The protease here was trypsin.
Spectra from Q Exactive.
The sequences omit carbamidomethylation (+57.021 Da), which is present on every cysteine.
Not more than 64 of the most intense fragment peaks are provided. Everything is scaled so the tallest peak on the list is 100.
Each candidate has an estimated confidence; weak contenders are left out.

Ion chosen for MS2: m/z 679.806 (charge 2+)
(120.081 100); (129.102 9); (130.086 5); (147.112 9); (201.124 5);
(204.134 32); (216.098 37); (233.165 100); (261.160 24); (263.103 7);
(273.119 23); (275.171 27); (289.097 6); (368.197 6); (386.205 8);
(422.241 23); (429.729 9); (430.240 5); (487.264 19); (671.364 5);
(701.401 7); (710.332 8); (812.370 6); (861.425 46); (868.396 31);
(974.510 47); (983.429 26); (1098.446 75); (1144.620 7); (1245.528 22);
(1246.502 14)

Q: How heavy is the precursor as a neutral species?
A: The value is 1357.597 Da, the product of (m/z − 1.00728) and 2.

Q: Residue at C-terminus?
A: K = lysine.

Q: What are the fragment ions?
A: 147.112 -> y1+ | 204.134 -> y2+ | 275.171 -> y3+ | 422.241 -> y4+ | 710.332 -> y6+ | 868.396 -> y8+ | 983.429 -> y9+ | 1098.446 -> y10+ | 1245.528 -> y11+ | 261.160 -> b2+ | 129.102 -> y1-H2O+ | 130.086 -> y1-NH3+ | 233.165 -> a2+ | 263.103 -> internal FD | 289.097 -> internal CQ | 120.081 -> Imm-F

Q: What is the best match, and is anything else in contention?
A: {"IFDDGTCQFAGK": "confident"}
Apparently also in the isolation window: NTGIICTIGPASR/2 at m/z 680.36, with 216.098 -> b2+ | 273.119 -> b3+ | 386.205 -> b4+ | 430.240 -> y4+ | 487.264 -> y5+ | 861.425 -> y8+ | 974.510 -> y9+ | 1144.620 -> y11+